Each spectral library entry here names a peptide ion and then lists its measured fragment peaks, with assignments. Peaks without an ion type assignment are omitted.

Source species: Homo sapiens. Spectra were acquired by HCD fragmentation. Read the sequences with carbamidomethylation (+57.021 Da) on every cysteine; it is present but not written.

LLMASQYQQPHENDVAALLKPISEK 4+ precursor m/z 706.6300
129.104=17 (y1-H2O); 130.070=6 (y2-NH3^2); 136.077=8 (imm Y); 147.115=9 (y1); 175.092=20 (internal MA-CO);
199.183=100 (a2); 203.087=17 (internal MA); 216.101=18 (internal SQ); 217.139=9 (internal LM-CO); 227.178=75 (b2);
235.122=7 (internal PH); 245.135=6 (internal LM); 287.139=6 (internal ASQ); 292.133=11 (internal QY); 358.220=10 (b3);
363.192=10 (y3); 420.192=9 (internal QYQ); 499.822=6 (y9^2); 555.320=9 (y5-H2O); 573.332=60 (y5);
593.238=8 (internal PHEND); 701.428=25 (y6); 727.396=11 (y19^3); 727.727=16 (y19^3 iso1); 799.090=23 (y21^3);
814.513=24 (y7); 822.769=18 (y22^3); 832.466=11 (y15^2); 866.450=13 (y23^3); 880.992=63 (y16^2);
927.603=14 (y8); 936.019=8 (y17-H2O^2); 936.513=18 (y17-NH3^2); 945.021=6 (y17^2); 998.634=15 (y9);
1000.535=12 (y18-NH3^2); 1009.051=9 (y18^2); 1069.675=17 (y10); 1090.588=19 (y19^2); 1198.136=8 (y21^2)
ID confidence: very strong, 99%